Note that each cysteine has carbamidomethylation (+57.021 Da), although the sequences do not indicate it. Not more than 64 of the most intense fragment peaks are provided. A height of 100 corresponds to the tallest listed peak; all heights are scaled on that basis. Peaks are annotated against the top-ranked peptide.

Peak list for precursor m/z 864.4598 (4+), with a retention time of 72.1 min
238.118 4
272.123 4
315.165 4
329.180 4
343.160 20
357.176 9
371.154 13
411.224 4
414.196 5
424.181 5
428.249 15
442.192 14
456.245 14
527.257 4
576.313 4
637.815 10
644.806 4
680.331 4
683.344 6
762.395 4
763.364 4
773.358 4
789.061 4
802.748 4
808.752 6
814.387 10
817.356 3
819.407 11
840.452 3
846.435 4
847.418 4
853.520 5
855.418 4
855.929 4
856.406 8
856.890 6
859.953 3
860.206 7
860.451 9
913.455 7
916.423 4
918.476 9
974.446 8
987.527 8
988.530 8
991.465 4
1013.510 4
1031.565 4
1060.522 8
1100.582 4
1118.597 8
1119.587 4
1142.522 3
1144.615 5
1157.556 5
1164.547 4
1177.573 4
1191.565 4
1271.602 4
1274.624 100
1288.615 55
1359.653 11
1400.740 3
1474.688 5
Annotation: none
Likeliest peptide: no reliable match
Observed mass: 3453.810 Da

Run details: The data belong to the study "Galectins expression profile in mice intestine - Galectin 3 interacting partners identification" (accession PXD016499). This one is from Mus musculus. Sample conditions: strain: C57BL/6; material: jejunum enterocytes. The protein sample was treated with trypsin for digestion. Fragmentation = HCD.